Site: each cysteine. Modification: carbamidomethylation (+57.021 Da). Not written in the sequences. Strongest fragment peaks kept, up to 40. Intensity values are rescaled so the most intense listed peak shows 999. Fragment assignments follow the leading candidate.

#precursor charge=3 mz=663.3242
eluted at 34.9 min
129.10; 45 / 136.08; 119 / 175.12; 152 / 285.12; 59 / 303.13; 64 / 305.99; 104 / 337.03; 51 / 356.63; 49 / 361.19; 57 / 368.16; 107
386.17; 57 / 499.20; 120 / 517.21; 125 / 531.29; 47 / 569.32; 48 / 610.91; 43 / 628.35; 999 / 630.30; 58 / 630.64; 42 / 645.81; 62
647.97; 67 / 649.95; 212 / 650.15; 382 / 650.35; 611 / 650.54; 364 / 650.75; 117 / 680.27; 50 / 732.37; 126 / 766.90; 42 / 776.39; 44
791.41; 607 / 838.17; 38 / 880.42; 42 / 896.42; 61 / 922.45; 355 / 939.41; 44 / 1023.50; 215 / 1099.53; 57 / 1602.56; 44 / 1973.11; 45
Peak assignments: 175.12 = y1; 361.19 = y3; 531.29 = y5; 628.35 = y6; 791.41 = y7; 922.45 = y8; 1023.50 = y9; 732.37 = b7-H2O; 303.13 = int(SGGT); 136.08 = Y immonium
Plausible peptides:
1. YAN(deam)TVLSGGTTMYPGIADR, probability 0.90
Mods: deamidation on N3; Chemical formula: C86H134N22O30S; Calculated monoisotopic mass: 1986.9357 Da; Measured neutral mass: 1986.951 Da

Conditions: The sample under study is from Homo sapiens. Peptide fragmentation: HCD.